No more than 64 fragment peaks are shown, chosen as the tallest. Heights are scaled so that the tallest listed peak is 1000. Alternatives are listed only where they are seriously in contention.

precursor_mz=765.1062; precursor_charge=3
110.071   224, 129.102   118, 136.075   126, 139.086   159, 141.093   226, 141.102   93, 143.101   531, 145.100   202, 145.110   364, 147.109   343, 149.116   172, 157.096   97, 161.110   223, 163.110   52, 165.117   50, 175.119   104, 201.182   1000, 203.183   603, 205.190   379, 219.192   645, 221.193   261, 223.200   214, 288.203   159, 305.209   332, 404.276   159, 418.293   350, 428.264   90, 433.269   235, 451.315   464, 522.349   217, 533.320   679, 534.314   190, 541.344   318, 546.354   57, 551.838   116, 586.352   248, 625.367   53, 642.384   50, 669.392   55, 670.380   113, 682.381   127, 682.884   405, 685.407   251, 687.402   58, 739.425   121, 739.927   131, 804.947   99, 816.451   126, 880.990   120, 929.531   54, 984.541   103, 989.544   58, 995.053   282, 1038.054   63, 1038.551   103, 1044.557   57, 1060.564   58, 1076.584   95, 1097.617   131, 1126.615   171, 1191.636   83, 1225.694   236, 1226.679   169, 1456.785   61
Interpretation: (+304.21)-LDHK(+304.21)FDLMYAK(+304.21)
Confidence in the match: 99%
Lower-ranked matches: none
Modified residues: an iTRAQ 8-plex tag on the N-terminus, an iTRAQ 8-plex tag on K4 and an iTRAQ 8-plex tag on K11 | Molecular formula: C85[13C]21H169N24[15N]3O26S | Theoretical neutral mass: 2292.3068 Da | Error: -4.4 ppm | Bond coverage: 10 of 10 | Measured neutral mass: 2292.297 Da | Residues whose order the peaks leave open: none
Ions assigned: y1 = 451.32 | y2 = 522.35 | y3 = 685.41 | y4 = 816.45 | y5 = 929.53 | y6 = 1044.56 | y7 = 1191.64 | y9^2+ = 880.99 | b1 = 418.29 | b2 = 533.32 | b3 = 670.38 | b4^2+ = 551.84 | b5^2+ = 625.37 | b6^2+ = 682.88 | b7^2+ = 739.43 | b8^2+ = 804.95 | a3 = 642.38 | immonium H = 110.07 | immonium Y = 136.08 | cleaved tag = 305.21 | b7^2+ 13C = 739.93

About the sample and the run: The protein sample was treated with trypsin for digestion. What were the spectra measured on? Q Exactive.